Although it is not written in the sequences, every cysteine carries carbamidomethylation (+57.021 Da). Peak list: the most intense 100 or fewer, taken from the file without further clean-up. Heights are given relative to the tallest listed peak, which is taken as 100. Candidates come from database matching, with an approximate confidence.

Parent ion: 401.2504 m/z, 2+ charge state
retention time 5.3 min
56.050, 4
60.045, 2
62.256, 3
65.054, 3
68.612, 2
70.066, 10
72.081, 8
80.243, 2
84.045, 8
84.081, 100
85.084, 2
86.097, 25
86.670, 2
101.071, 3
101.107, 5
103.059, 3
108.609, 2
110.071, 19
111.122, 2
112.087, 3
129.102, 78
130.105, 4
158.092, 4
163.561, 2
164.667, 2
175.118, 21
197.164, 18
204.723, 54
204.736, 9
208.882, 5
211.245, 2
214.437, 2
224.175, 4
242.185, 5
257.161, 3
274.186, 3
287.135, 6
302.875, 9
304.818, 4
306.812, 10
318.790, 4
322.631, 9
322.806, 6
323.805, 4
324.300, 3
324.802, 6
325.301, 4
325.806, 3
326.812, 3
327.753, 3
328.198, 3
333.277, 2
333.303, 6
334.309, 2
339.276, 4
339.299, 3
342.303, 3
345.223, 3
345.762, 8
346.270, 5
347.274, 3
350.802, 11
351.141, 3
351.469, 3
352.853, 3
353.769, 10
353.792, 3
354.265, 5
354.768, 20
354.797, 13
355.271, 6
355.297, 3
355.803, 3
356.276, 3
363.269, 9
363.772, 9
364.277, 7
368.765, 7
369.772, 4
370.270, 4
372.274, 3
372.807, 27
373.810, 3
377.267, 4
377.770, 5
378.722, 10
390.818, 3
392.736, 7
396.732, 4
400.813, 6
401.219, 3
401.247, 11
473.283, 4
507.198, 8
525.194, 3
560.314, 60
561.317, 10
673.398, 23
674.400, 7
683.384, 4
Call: KISQAVR
Match confidence: near certain
Close rivals: none close
Modified residues: none; Precursor error: -0.7 ppm; Share of listed intensity explained: 38%; Protein: Trinucleotide repeat-containing gene 6B protein (Tnrc6b, Q8BKI2); Residues whose order the peaks leave open: none
Explained peaks: 175.118: y1 | 274.186: y2 | 345.223: y3 | 473.283: y4 | 560.314: y5 | 673.398: y6 | 242.185: b2 | 158.092: y1-NH3 | 257.161: y2-NH3 | 328.198: y3-NH3 | 224.175: b2-H2O | 101.107: a1 | 392.736: p-NH3^2 | 401.247: p^2 | 287.135: int. SQA | 60.045: imm S | 72.081: imm V | 84.045: imm Q-NH3 | 84.081: imm K-NH3 | 86.097: imm L/I | 101.071: imm Q | 112.087: imm R-NH3 | 85.084: imm K-NH3+i | 561.317: y5+i | 674.400: y6+i

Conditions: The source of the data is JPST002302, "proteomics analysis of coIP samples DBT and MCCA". Sample organism: Mus musculus. Sample conditions: genotype: wild type; treatment: IgG control pull-down. The protease here was trypsin. Instrument = Q Exactive; fragmentation = HCD.